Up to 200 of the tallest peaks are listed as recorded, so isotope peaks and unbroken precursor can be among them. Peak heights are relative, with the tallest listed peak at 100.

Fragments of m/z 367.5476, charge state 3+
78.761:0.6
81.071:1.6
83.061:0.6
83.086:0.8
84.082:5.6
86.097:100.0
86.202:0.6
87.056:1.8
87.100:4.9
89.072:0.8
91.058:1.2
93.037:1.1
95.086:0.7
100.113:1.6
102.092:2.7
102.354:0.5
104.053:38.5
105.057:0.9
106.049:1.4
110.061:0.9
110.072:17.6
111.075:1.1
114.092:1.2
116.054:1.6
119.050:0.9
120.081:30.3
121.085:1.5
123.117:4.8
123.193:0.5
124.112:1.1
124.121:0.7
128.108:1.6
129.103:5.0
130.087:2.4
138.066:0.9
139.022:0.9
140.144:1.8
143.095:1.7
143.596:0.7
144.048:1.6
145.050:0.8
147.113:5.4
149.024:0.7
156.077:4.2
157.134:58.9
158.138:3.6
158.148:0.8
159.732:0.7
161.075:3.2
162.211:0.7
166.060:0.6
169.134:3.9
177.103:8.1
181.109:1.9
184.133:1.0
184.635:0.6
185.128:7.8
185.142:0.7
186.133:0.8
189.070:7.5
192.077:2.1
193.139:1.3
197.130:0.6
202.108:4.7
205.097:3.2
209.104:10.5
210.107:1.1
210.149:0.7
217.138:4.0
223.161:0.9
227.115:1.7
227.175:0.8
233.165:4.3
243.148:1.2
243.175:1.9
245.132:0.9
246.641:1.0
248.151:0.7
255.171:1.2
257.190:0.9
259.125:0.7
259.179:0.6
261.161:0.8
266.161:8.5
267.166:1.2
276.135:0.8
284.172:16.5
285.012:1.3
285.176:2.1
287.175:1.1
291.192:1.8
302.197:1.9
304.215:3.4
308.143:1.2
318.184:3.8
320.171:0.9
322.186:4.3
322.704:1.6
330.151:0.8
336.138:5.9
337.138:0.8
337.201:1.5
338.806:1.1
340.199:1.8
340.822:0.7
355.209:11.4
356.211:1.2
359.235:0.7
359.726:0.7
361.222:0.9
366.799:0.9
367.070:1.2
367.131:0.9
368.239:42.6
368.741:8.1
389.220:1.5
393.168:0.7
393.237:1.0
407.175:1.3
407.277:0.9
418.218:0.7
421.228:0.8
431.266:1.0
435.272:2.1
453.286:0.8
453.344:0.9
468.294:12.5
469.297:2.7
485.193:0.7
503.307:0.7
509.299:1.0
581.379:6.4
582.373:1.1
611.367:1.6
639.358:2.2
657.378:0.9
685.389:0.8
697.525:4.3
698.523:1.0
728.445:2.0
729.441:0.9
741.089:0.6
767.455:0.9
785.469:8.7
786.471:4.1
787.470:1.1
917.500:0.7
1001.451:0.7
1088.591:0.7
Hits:
1) AIMGFILAHK (0.99)
Chemical formula: C52H85N13O11S | Monoisotopic mass: 1099.6212 Da | Cleavages seen: 8 of 9 | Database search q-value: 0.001 | Protein match: Amine oxidase [flavin-containing] B (MAOB, P27338) | Species: Homo sapiens | Precursor neutral mass: 1099.621 Da
Matched peaks:
y1	147.113
y2	284.172
y3	355.209
y4	468.294
y5	581.379
y5^2	291.192
y6	728.445
y7	785.469
y7^2	393.237
b2	185.128
y1-H2O	129.103
y1-NH3	130.087
y2-H2O	266.161
y3-H2O	337.201
a2	157.134
int. MG-CO	161.075
int. GF-CO	177.103
int. AH-CO	181.109
int. MG	189.070
int. GF	205.097
int. AH	209.104
int. IM-CO	217.138
int. IL	227.175
int. FI-CO	233.165
int. IM	245.132
int. FI	261.161
int. GFI	318.184
int. LAH	322.186
int. MGF	336.138
int. GFIL	431.266
int. ILAH	435.272
Imm-K-NH3	84.082
Imm-L/I	86.097
Imm-M	104.053
Imm-H	110.072
Imm-F	120.081
Imm-L/I+i	87.100
Imm-M+i	105.057
Imm-H+i	111.075
Imm-F+i	121.085
a2+i	158.138
b2+i	186.133
int. AH+i	210.107
y2-H2O+i	267.166
y2+i	285.176
int. MGF+i	337.138
y3+i	356.211
y4+i	469.297
y7+i	786.471
y7+2i	787.470

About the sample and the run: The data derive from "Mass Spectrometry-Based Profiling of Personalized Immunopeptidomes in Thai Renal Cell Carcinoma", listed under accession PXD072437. The sample under study is from Homo sapiens. Recorded for this sample: material: kidney tumour tissue; clinical group: renal cell carcinoma; extract: HLA class I immunopeptides (W6/32 immunoprecipitation); fraction: 7. The analysis was done without digesting the sample with a protease. The data come from Q Exactive HF.